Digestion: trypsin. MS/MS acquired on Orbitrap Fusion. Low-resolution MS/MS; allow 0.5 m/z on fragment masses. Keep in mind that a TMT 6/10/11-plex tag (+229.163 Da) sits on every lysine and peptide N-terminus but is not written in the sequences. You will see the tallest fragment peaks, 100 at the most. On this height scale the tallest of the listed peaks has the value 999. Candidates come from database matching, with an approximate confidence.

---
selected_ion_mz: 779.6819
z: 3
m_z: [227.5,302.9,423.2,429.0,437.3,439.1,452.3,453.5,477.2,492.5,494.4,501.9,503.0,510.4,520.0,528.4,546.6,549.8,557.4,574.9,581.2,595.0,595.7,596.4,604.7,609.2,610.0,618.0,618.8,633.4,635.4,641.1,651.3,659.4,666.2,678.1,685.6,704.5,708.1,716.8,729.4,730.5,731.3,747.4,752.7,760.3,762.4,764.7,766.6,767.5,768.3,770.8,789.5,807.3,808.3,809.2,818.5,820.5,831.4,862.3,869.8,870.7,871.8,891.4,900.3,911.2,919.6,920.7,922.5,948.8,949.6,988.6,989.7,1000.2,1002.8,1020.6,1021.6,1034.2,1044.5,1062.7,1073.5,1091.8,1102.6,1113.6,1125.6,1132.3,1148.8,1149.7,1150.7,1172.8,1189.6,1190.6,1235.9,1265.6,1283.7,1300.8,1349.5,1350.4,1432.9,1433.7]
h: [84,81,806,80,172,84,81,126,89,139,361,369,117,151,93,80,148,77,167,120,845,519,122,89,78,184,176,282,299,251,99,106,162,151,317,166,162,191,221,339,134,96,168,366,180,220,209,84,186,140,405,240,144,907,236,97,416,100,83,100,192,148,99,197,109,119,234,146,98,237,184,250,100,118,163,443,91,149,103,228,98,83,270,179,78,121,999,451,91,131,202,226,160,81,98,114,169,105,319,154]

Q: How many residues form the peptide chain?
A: A total of 19 residues.

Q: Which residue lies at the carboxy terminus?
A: It is arginine (R).

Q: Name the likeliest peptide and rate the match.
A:
* TQSSANTTQSNT[Phospho]PESATM[Oxidation]R | 95%
* TQSSANTTQS[Phospho]NTPESATM[Oxidation]R | 5%
Same sequence; the site is what is uncertain.

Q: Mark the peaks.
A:
y3 423.2
y4 494.4
y5 581.2
y7 807.3
y8 988.6
y9 1102.6
y10 1189.6
y10^2+ 595.0
y11^2+ 659.4
b4 633.4
b5 704.5
b6 818.5
b7 919.6
b8 1020.6
b9 1148.8
b9^2+ 574.9
b10 1235.9
b15^2+ 922.5
y7-H2O 789.5
b3-H2O 528.4
b12-H3PO4 1432.9
b12-H3PO4^2+ 716.8
precursor-H3PO4^3+ 747.4
y7 isotope 808.3
b7 isotope 920.7
y8 isotope 989.7
b8 isotope 1021.6
b9 isotope 1149.7
b12-H3PO4 isotope 1433.7

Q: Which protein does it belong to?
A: CLIP-associating protein (chb, Q9NBD7), residues 1189 to 1207.

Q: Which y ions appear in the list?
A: y3, y4, y5, y7, y8, y9, y10 and y11.